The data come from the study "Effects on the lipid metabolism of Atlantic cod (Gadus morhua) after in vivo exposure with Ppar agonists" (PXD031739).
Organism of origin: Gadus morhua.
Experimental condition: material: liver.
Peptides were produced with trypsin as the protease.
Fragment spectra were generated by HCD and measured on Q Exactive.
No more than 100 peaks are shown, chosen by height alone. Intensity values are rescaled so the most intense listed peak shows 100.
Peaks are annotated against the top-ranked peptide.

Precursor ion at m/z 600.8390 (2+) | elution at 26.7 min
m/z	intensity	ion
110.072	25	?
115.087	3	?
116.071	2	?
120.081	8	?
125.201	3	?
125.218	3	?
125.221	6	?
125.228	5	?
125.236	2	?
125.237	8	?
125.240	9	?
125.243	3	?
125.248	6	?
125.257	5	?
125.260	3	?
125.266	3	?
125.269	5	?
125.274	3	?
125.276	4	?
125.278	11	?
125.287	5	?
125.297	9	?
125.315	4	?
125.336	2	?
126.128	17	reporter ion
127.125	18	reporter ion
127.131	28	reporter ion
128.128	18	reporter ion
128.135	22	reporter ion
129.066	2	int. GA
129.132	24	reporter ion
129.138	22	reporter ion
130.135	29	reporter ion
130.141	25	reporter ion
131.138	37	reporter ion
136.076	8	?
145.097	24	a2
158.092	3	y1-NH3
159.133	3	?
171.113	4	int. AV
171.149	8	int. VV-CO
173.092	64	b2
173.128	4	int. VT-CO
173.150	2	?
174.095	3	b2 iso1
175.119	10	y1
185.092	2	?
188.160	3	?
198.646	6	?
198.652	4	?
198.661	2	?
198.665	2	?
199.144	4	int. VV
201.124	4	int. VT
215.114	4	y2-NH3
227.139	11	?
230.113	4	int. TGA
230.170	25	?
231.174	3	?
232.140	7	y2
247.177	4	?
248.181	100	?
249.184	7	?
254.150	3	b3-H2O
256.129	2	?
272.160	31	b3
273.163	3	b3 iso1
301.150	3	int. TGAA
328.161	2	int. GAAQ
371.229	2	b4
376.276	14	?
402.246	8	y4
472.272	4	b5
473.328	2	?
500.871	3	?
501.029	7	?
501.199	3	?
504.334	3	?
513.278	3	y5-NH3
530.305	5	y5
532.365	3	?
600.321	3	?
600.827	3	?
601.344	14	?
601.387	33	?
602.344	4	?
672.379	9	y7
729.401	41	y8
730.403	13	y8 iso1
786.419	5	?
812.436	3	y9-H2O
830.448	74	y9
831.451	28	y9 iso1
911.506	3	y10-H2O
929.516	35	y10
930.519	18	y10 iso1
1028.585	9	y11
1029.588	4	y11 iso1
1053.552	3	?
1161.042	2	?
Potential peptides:
#1 TAVVTGAAQGIGR 99%
PTMs: none | Elemental formula: C50H89N17O17 | Calculated mass: 1199.6622 Da | Precursor error: +1.0 ppm | Matched intensity: 62% | Bonds covered: 9 of 12 | Protein's organism: Gadus morhua | Neutral mass: 1199.663 Da | Order not shown by the fragments: T1-A2, G10-I11